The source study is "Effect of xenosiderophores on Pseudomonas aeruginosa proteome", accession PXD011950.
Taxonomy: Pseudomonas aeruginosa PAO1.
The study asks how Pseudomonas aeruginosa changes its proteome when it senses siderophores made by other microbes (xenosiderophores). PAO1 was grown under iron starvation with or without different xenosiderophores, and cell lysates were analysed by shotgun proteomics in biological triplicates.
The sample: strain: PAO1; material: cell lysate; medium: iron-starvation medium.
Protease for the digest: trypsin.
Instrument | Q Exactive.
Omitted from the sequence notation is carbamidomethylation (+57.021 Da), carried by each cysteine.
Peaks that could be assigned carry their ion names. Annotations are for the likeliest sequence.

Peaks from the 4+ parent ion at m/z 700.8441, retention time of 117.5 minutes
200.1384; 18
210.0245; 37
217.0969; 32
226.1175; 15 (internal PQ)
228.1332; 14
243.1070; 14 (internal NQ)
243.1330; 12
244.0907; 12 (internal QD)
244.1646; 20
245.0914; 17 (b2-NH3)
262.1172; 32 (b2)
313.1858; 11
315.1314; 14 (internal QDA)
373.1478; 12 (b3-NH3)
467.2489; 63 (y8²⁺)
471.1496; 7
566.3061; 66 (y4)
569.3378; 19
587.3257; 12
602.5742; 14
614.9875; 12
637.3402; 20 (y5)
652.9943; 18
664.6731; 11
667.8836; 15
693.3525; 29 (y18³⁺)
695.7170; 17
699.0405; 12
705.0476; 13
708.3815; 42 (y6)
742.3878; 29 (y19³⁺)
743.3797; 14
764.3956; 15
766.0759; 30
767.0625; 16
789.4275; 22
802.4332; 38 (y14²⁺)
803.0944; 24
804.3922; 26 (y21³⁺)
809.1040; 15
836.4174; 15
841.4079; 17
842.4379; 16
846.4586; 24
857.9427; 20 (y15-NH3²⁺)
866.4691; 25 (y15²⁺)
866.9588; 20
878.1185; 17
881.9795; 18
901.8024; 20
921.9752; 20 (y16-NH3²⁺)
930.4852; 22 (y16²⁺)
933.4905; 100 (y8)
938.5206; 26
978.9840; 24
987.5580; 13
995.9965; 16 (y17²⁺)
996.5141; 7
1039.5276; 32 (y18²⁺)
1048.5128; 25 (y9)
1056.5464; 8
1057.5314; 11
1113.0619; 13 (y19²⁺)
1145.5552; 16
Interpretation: FNQDAFSMQQADLKKDPQAAPFFR
Probability: 0.99
Next best: nothing close
PTMs: none | Intensity explained: 51% | Cleavages seen: 13 of 23 | Protein: Chain-length determining protein (PA0938, Q9I520) | Residues: 124-147 | Order taken from the database: F1-N2, D4-A5, A11-K15, P17-Q18, P21-R24